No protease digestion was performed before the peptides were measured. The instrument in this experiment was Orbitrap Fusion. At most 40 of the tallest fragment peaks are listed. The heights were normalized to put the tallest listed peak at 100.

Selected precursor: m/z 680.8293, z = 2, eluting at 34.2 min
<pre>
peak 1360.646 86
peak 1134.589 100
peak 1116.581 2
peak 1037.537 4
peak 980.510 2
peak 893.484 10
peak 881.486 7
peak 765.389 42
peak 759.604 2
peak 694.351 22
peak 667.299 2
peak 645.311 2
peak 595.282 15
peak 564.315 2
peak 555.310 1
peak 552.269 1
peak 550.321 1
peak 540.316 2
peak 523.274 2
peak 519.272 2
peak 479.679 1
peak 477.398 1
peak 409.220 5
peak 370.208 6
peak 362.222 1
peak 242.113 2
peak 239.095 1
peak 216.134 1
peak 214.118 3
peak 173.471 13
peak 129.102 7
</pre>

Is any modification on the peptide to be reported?
Yes, this peptide has cyclisation to pyroglutamate on the N-terminus.

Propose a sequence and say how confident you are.
[Gln->pyro-Glu]-QDPGSKAVADRYA [very high, 99%]

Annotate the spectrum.
y(3) = 409.220, y(5) = 595.282, y(6) = 694.351, y(7) = 765.389, y(8) = 893.484, y(9) = 980.510, y(10) = 1037.537, y(10) 2+ = 519.272, y(11) = 1134.589, b(7) = 667.299, y(11)-H2O = 1116.581, prec = 1360.646, int(SK) = 216.134, int(PGS) = 242.113, int(PGSK) = 370.208, int(PGSKAV) = 540.316